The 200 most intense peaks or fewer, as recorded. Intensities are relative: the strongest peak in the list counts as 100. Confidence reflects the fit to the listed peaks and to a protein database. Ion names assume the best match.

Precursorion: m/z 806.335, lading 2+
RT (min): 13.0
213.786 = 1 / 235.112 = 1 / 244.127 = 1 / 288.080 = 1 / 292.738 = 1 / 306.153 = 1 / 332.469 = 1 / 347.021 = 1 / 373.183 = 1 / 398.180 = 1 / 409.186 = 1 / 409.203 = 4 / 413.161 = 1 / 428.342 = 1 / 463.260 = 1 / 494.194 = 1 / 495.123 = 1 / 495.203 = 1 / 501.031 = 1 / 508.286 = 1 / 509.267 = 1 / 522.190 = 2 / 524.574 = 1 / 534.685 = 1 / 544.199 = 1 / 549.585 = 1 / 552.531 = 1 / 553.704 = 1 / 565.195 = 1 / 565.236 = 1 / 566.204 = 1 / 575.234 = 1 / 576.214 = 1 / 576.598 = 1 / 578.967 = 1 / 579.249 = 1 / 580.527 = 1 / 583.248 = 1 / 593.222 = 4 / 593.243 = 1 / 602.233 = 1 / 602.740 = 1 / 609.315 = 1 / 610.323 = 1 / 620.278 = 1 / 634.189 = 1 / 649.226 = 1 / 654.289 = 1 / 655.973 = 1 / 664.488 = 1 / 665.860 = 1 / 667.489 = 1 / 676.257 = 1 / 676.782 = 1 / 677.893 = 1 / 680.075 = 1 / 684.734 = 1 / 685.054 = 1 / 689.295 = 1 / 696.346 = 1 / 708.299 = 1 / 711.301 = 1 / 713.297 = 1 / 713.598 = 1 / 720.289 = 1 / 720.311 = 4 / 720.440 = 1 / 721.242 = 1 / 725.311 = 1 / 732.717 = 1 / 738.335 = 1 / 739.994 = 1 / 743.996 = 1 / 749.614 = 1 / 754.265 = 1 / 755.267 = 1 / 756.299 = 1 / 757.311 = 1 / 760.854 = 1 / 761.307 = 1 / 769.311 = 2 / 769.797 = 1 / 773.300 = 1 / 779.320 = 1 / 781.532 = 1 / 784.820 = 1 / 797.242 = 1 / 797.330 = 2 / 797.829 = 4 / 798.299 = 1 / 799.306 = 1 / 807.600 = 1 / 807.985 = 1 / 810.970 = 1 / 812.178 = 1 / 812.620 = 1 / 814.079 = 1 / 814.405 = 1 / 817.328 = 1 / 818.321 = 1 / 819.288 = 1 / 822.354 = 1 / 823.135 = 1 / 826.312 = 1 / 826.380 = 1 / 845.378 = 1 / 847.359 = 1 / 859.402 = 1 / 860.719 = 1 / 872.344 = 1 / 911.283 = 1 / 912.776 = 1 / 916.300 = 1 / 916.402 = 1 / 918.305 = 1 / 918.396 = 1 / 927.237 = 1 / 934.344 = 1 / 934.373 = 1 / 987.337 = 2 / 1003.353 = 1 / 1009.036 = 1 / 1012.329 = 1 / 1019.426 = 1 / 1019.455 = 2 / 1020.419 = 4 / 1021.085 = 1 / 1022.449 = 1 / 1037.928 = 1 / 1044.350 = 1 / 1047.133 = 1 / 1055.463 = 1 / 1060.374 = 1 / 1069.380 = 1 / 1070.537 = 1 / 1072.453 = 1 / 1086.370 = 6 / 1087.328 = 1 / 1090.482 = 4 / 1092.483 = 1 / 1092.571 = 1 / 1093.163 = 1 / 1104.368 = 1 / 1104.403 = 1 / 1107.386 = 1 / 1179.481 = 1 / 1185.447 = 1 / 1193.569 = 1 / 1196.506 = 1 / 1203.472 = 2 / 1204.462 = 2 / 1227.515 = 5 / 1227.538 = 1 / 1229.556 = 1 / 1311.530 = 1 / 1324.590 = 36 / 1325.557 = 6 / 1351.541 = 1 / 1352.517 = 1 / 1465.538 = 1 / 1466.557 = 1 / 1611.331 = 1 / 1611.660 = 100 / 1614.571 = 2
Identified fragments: 244.127 (y2-H2O) | 288.080 (b2) | 306.153 (internal-PHA) | 409.203 (y3) | 494.194 (a4) | 522.190 (b4) | 565.236 (a5) | 593.222 (b5) | 593.243 (b10-H2O^2+) | 602.233 (b10^2+) | 602.740 (b10^2+ isotope) | 609.315 (y5) | 654.289 (y11-NH3^2+) | 696.346 (y6) | 711.301 (y12-H2O^2+) | 720.311 (y12^2+) | 797.330 (p-H2O^2+) | 797.829 (p-NH3^2+) | 859.402 (y7) | 1003.353 (b8) | 1019.455 (y8) | 1072.453 (y9-H2O) | 1086.370 (b9-H2O) | 1090.482 (y9) | 1104.403 (b9) | 1185.447 (b10-H2O) | 1203.472 (b10) | 1227.538 (y10) | 1324.590 (y11) | 1465.538 (b12) | 1611.660 (p)
Candidate sequences:
* (cam)-DDPHAC(cam)YSTVFDK | unlikely
* D(cam)DPHAC(cam)YSTVFDK | unlikely
These differ only in where the modification sits.
Precursor neutral mass: 1610.655 Da

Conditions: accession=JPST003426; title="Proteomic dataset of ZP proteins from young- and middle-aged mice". Sample source (organism): Mus musculus. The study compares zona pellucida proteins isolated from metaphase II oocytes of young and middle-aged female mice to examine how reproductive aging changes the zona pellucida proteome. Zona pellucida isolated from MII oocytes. Conditions of this sample: material: zona pellucida from MII oocytes. Digestion protease: trypsin.